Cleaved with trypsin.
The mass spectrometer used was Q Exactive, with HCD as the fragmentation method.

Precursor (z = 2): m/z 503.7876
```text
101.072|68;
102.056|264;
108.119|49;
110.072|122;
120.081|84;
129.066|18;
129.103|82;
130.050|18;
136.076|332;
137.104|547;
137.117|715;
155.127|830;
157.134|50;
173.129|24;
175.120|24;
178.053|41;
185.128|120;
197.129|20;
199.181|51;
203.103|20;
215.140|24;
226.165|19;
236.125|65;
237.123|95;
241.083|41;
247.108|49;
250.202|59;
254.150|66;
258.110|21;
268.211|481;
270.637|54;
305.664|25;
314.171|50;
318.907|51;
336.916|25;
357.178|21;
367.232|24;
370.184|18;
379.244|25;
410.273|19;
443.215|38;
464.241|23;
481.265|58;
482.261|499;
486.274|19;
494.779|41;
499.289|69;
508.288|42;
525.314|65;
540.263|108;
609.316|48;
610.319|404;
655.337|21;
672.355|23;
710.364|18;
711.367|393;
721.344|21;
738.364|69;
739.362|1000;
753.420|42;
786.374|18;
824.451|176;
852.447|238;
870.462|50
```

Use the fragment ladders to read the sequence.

In neutral form, the 2+ precursor at m/z 503.7876 has a mass of 1005.561 Da.

Beginning at water plus a proton (19.018), read the y ions from the C-terminus:
y1 155.127: +136.109 = K(+8.01)
y2 268.211: +113.084 = L/I
y4 525.314: +257.103 = tentatively A + W, or C(+57.02) + P, or E + Q, order unknown
y6 753.420: +228.106 = tentatively D + L/I, or E + V, or M + P, order unknown
From the last y ion up to MH+: 253.15 = tentatively P + R, order unknown

From a start of one proton (1.007), the b ions read from the N-terminal end:
b2 254.150: +253.143 = tentatively P + R, order unknown
b3 367.232: +113.082 = L/I
b4 482.261: +115.029 = D
b5 610.319: +128.058 = Q
b6 739.362: +129.043 = E
b7 852.447: +113.085 = L/I
From the final b ion to the whole peptide (MH+ minus water): 136.11 = K(+8.01)

Combined: (253.143 Da)LDQELK(+8.01). These steps give only the mass of each gap. Leu and Ile weigh the same, so both are written L.

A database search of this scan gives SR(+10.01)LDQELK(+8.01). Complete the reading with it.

253.143 Da is SR(+10.01), whose residues add up to 253.141.
Total: 1005.557 Da calculated, 1005.561 Da from the precursor.

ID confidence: almost certain
Peaks accounted for: y1 +K(+8.01) 155.127; y2 +L 268.211; y4 +QE 525.314; y6 +LD 753.420; b2 +SR(+10.01) 254.150; b3 +L 367.232; b4 +D 482.261; b5 +Q 610.319; b5++ 305.664; b6 +E 739.362; b6++ 370.184; b7 +L 852.447; y1-H2O 137.117; y2-H2O 250.202; y3-H2O 379.244; y4-NH3 508.288; b2-NH3 237.123; a6 711.367; a7 824.451; precursor-H2O++ 494.779; internal QE 258.110; internal LDQ 357.178; imm. Q 101.072; imm. E 102.056